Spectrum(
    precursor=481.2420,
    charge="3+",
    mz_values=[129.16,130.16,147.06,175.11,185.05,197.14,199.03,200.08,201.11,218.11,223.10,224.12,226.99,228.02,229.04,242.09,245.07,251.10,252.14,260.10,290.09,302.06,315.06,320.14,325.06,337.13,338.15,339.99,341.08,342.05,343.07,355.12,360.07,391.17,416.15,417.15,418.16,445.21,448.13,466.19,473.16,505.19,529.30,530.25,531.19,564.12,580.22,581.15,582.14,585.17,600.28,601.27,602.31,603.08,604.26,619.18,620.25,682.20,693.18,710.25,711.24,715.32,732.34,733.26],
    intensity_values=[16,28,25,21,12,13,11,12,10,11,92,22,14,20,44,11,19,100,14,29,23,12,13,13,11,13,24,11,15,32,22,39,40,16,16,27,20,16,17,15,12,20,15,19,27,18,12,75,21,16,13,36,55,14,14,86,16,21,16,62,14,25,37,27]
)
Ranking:
- HISQDELNNMLK: high, 99%
Mods: none; Theoretical neutral mass: 1440.7031 Da; Share of listed intensity explained: 45%; Protein match: DUF4090 domain-containing protein (Tery_4020, Q10XI6); Location: 73-84; Stretches of unproven order: H1-I2
Matched peaks:
y1	147.06
a2	223.10
y2-H2O	242.09
b2	251.10
y2	260.10
b3-H2O	320.14
b3	338.15
y3	391.17
b4-H2O	448.13
b4	466.19
y4	505.19
b5	581.15
b5 M+1	582.14
y5-H2O	601.27
y5	619.18
y5 M+1	620.25
b6	710.25
b6 M+1	711.24
y6	732.34

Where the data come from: Sample species: Trichodesmium erythraeum IMS101. Experimental condition: strain: IMS101. Digestion: trypsin. Instrument: Orbitrap Fusion. Expect fragment mass errors of up to 0.5 m/z.